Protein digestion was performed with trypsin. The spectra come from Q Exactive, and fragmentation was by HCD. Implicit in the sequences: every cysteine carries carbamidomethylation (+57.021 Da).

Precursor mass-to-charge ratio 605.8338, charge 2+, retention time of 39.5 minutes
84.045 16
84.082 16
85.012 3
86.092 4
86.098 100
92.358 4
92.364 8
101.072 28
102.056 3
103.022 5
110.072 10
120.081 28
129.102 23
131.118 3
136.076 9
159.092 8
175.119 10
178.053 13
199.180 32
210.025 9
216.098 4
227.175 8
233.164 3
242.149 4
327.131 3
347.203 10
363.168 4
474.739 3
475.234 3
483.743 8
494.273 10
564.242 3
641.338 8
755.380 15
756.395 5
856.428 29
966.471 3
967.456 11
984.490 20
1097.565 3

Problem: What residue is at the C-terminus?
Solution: R, that is, arginine.

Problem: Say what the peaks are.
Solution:
immonium Q-NH3 84.045
immonium L/I 86.098
immonium Q 101.072
immonium F 120.081
y1 175.119
a2 199.180
internal TN 216.098
b2 227.175
internal LQ 242.149
y3 347.203
internal TNF 363.168
y8-H2O++ 483.743
y4 494.273
y5 641.338
y6 755.380
y7 856.428
y8-H2O 966.471
y8-NH3 967.456
y8 984.490
y9 1097.565

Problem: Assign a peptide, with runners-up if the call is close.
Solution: ILQTNFFATR (99%)

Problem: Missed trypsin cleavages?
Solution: Zero.

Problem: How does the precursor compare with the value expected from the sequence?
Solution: The calculated m/z equals 605.8326; accordingly, the error equals +2.0 ppm.

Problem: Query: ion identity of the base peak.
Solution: m/z 86.098 is identified as immonium L/I, representing the immonium ion of leucine or isoleucine.

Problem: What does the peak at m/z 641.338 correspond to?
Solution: m/z 641.338 is labelled y5, which refers to the last 5 residues (FFATR), charge 1+.